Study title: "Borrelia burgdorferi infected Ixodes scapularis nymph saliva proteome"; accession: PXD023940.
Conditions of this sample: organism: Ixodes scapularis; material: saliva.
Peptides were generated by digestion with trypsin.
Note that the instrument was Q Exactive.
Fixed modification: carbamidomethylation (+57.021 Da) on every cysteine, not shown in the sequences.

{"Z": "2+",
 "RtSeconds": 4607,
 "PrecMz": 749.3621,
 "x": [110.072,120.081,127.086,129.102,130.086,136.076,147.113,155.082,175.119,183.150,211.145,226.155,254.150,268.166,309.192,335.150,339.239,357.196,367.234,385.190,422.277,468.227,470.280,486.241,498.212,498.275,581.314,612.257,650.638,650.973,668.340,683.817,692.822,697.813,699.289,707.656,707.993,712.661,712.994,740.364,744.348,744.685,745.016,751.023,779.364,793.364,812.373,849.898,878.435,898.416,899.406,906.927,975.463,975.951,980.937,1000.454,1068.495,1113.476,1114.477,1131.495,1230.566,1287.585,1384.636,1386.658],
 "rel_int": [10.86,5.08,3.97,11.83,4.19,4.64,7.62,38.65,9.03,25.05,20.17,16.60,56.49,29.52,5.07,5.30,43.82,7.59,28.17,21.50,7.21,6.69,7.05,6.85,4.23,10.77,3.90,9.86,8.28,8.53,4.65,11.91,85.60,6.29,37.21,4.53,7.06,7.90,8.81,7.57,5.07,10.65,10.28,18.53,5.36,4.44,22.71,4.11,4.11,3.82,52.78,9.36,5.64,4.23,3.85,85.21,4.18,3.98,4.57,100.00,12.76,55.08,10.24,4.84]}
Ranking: {"LPGVMTSLSNYCR": "99%"}
Modifications: only the fixed ones
Calculated monoisotopic mass: 1496.7116 Da
Precursor mass error: -1.3 ppm
Matched intensity: 78%
Backbone bonds with an ion: 12 of 12
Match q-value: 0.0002
Measured neutral mass: 1496.710 Da
Stretches of unproven order: none
Peak identities:
| m/z | ion |
|---|---|
| 127.086 | int(PG-CO) |
| 136.076 | imm. Y |
| 155.082 | int(PG) |
| 175.119 | y1 |
| 183.150 | a2 |
| 211.145 | b2 |
| 254.150 | int(PGV) |
| 268.166 | b3 |
| 335.150 | y2 |
| 339.239 | a4 |
| 367.234 | b4 |
| 385.190 | int(PGVM) |
| 470.280 | a5 |
| 486.241 | int(PGVMT) |
| 498.212 | y3 |
| 498.275 | b5 |
| 581.314 | b6-H2O |
| 612.257 | y4 |
| 668.340 | b7-H2O |
| 683.817 | y12-H2O++ |
| 692.822 | y12++ |
| 699.289 | y5 |
| 740.364 | prec-H2O++ |
| 812.373 | y6 |
| 899.406 | y7 |
| 1000.454 | y8 |
| 1113.476 | y9-H2O |
| 1114.477 | y9-NH3 |
| 1131.495 | y9 |
| 1230.566 | y10 |
| 1287.585 | y11 |
| 1384.636 | y12 |